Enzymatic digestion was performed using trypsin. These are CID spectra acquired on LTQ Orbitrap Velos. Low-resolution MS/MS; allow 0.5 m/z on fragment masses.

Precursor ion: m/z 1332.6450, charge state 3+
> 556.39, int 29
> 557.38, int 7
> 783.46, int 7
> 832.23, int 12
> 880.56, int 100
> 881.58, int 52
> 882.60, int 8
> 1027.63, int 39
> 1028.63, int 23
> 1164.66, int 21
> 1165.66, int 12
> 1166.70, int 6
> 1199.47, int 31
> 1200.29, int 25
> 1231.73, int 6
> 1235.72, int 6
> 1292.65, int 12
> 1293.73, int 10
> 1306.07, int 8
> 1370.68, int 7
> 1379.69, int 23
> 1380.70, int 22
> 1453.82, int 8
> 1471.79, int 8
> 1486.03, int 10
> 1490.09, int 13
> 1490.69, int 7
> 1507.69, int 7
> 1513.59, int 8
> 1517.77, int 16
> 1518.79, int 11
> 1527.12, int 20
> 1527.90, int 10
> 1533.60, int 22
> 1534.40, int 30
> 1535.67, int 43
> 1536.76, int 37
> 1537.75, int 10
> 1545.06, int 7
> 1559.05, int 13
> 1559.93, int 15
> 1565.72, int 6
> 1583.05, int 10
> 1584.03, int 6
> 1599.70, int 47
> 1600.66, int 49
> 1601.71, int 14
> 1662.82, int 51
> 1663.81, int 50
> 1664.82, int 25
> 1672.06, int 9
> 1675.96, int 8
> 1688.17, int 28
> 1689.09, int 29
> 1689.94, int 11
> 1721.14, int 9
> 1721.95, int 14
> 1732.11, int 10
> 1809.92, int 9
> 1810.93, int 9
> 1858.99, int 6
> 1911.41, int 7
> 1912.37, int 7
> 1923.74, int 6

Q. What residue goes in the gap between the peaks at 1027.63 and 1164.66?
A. A residue mass of 137.06, that of histidine (H), matches the observed gap of 137.03.

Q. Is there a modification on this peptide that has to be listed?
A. Yes, this peptide has acetylation on the N-terminus and oxidation on M1.

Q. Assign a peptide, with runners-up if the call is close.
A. [+42.0106]-M[+15.9949]DETSPLVSPERAQPPEYTFPSVSGAHFPQVPGGAVR - 99%

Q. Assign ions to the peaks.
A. 880.56 = y9, 881.58 = y9 isotope, 1662.82 = y17, 1663.81 = y17 isotope, 1600.66 = b14 isotope, 1599.70 = b14, 1027.63 = y10, 1199.47 = y23 2+, 556.39 = y6, 1688.17 = y32 2+, 1379.69 = y14, 1028.63 = y10 isotope, 1533.60 = y29 2+, 1380.70 = y14 isotope, 1164.66 = y11, 1559.05 = b28 2+, 1490.09 = y28 2+, 832.23 = b7 or y17 2+, 1292.65 = y13, 1165.66 = y11 isotope, 1583.05 = y30 2+, 1293.73 = y13 isotope, 1809.92 = y18, 1721.14 = b31 2+, 1810.93 = y18 isotope, 1453.82 = b13-H2O, 1471.79 = b13, 783.46 = y8, 1911.41 = b36 2+, 557.38 = y6 isotope, 1235.72 = y12, 1565.72 = y16

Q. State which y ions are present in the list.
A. y6, y8, y9, y10, y11, y12, y13, y14, y16, y17, y18, y23, y28, y29, y30 and y32.

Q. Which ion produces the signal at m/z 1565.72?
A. Ion: y16. m/z: 1565.72. Corresponds to the last 16 residues (SVSGAHFPQVPGGAVR), charge 1+.

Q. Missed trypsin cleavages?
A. The peptide has 1, after R12.